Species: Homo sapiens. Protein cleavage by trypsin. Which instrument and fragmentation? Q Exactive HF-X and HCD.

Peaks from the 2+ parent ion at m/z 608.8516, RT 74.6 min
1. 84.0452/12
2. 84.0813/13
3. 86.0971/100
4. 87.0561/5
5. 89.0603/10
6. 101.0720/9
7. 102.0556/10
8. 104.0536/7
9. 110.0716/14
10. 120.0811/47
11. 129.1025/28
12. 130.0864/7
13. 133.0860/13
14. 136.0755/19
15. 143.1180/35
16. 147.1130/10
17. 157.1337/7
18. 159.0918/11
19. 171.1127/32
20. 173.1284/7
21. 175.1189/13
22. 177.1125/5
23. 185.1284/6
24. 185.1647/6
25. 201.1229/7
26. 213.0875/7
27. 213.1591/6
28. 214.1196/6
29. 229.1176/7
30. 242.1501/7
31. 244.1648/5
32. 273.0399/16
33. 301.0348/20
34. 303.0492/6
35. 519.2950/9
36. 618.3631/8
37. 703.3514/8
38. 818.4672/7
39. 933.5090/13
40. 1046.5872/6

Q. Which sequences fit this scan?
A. VALDSLVLQMK
Assignment confidence: very strong

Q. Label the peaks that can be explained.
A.
| m/z | ion |
|---|---|
| 84.0452 | immonium Q-NH3 |
| 84.0813 | immonium K-NH3 |
| 86.0971 | immonium L/I |
| 101.0720 | immonium Q |
| 104.0536 | immonium M |
| 129.1025 | y1-H2O |
| 130.0864 | y1-NH3 |
| 143.1180 | a2 |
| 147.1130 | y1 |
| 157.1337 | AL-CO internal |
| 171.1127 | b2 |
| 173.1284 | SL-CO internal |
| 185.1284 | AL internal |
| 185.1647 | LV-CO internal |
| 201.1229 | SL internal |
| 213.1591 | LV internal |
| 229.1176 | LD internal |
| 242.1501 | LQ internal |
| 519.2950 | y4 |
| 618.3631 | y5 |
| 818.4672 | y7 |
| 933.5090 | y8 |
| 1046.5872 | y9 |

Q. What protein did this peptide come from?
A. Probable ATP-dependent RNA helicase DHX34 (DHX34, Q14147), residues 523 to 533.

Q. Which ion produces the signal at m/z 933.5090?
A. m/z 933.5090 is labelled y8, which refers to the last 8 residues (DSLVLQMK), charge 1+.

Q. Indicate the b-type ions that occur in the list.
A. b2.

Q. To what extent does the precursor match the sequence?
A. With a calculated m/z of 608.8521, the error comes to -0.9 ppm.